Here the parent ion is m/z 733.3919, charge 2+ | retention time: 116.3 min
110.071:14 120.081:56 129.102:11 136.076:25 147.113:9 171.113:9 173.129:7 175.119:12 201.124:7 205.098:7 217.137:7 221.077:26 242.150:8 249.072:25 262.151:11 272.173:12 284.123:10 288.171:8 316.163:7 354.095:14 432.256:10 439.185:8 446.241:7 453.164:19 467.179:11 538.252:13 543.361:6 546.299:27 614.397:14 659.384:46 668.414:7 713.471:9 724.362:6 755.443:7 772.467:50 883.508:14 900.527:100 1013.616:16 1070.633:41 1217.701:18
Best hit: VC[Methylthio]FGIQLLNAVSR 99%
Chemical formula: C64H108N18O17S2
Theoretical neutral mass: 1464.7581 Da
Precursor mass error: +7.6 ppm
Share of listed intensity explained: 75%
Cleavages seen: 10 of 12
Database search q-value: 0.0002
Taxon: Rattus norvegicus
Observed mass: 1464.769 Da
Order not shown by the fragments: V1-C2, A10-V11
Peak labels: [(900.527, "y8"), (120.081, "immonium F"), (772.467, "y7"), (659.384, "y6"), (1070.633, "y10"), (546.299, "y5"), (221.077, "a2"), (249.072, "b2"), (453.164, "b4"), (1217.701, "y11"), (1013.616, "y9"), (354.095, "int(C[Methylthio]FG)"), (883.508, "y8-NH3"), (175.119, "y1"), (467.179, "int(C[Methylthio]FGI)"), (262.151, "y2"), (432.256, "y4"), (171.113, "int(GI)"), (242.150, "int(IQ)"), (755.443, "y7-NH3"), (446.241, "int(FGIQ)"), (205.098, "int(FG)")]

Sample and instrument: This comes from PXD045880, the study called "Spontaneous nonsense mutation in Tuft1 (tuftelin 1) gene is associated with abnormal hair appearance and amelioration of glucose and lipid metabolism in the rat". Sample: Rattus norvegicus. The sample was digested using trypsin. The peptide ions were fragmented by HCD; the mass spectrometer was Orbitrap Exploris 480.